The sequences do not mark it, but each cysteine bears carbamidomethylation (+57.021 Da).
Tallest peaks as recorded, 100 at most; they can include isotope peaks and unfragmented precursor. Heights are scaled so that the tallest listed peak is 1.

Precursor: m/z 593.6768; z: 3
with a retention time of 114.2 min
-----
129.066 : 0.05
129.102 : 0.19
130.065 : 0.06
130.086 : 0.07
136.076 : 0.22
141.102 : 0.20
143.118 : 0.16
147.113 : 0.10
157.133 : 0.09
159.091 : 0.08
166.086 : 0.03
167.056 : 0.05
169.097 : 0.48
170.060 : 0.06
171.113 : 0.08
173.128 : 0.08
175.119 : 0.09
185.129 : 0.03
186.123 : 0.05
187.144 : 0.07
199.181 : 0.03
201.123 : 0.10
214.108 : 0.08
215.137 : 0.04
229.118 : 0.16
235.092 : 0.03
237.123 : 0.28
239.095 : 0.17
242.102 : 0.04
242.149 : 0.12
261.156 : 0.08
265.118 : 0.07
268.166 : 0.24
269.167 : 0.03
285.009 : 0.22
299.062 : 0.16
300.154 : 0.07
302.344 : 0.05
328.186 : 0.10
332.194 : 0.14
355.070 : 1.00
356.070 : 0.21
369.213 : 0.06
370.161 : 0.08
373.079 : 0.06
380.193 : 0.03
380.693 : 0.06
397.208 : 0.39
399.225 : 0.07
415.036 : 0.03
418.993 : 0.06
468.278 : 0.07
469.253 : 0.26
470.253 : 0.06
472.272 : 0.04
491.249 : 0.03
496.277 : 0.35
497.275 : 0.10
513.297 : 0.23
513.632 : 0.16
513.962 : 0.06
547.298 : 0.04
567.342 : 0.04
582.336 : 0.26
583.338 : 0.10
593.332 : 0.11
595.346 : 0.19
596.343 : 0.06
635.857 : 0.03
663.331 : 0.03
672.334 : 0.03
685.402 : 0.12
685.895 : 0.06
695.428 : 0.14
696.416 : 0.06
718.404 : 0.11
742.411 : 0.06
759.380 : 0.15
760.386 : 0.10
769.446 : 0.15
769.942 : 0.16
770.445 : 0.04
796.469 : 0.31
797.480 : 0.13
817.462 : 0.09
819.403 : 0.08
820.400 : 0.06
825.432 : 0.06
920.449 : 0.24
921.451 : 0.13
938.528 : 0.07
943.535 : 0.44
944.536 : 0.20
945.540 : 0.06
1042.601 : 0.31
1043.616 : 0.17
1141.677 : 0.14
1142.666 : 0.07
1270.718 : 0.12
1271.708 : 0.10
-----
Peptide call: AGIPAVEVVFTILHAGGK (99%)
Mods: none | Elemental formula: C83H135N21O22 | Calculated monoisotopic mass: 1778.0091 Da | Matched intensity: 43% | Precursor neutral mass: 1778.009 Da | Order not fixed by the main ion series: A1-G2, P4-A5
Labelled peaks:
ion	m/z
b2	129.066
y1-H2O	129.102
y1-NH3	130.086
y1	147.113
y2-H2O	186.123
b3	242.149
y3	261.156
internal-GIP	268.166
internal-GIP+i	269.167
internal-AVE	300.154
internal-VEV	328.186
y4	332.194
internal-PAVE	397.208
internal-AVEV	399.225
y5	469.253
y5+i	470.253
y9^2	472.272
internal-PAVEV	496.277
y10-NH3^2	513.297
y6	582.336
y6+i	583.338
internal-PAVEVV	595.346
y12^2	635.857
y13^2	685.402
y7	695.428
y15^2	769.446
y15^2+i	769.942
y15^2+2i	770.445
y8	796.469
y16-NH3^2	817.462
y9	943.535
y9+i	944.536
y9+2i	945.540
y10	1042.601
y11	1141.677
y12	1270.718

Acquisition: Cleavage enzyme: trypsin.